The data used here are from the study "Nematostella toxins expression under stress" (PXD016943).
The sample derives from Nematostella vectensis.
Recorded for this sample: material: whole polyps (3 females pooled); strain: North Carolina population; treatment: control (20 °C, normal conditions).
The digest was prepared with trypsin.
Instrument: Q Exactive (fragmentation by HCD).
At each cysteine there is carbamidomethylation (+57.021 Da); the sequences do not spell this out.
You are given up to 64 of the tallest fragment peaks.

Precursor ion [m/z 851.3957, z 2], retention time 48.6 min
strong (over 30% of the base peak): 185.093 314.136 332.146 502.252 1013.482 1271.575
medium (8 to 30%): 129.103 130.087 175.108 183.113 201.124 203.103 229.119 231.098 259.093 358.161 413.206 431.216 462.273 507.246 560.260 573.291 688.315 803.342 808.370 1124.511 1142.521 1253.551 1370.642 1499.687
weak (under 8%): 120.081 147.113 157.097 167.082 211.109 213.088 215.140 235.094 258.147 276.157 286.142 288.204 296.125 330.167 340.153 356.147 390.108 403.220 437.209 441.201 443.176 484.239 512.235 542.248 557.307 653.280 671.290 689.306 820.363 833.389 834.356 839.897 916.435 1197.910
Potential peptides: {"TTEVEEPIDDAPEEK": 0.99}
Modified residues: none; Chemical formula: C71H112N16O32; Share of listed intensity explained: 88%; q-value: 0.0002; Protein: Histidine kinase/HSP90-like ATPase domain-containing protein (NEMVEDRAFT_v1g181671, A7RT97); Protein's organism: Nematostella vectensis; Observed mass: 1700.777 Da
Peak identities: 129.103: y1-H2O | 130.087: y1-NH3 | 147.113: y1 | 175.108: a2 | 185.093: b2-H2O | 201.124: int EV-CO | 203.103: b2 | 211.109: int EV-H2O | 213.088: int TE-H2O | 229.119: int EV | 231.098: int TE | 258.147: y2-H2O | 259.093: int EE | 276.157: y2 | 314.136: b3-H2O | 330.167: int TEV | 332.146: b3 | 340.153: int EVE-H2O | 356.147: int EEP | 358.161: int EVE | 403.220: a4 | 413.206: b4-H2O | 431.216: b4 | 441.201: int PIDD | 484.239: y4-H2O | 502.252: y4 | 507.246: y9(2+) | 512.235: int PIDDA | 542.248: b5-H2O | 560.260: b5 | 573.291: y5 | 671.290: b6-H2O | 688.315: y6 | 689.306: b6 | 803.342: y7 | 916.435: y8 | 1013.482: y9 | 1124.511: y10-H2O | 1142.521: y10 | 1253.551: y11-H2O | 1271.575: y11 | 1370.642: y12 | 1499.687: y13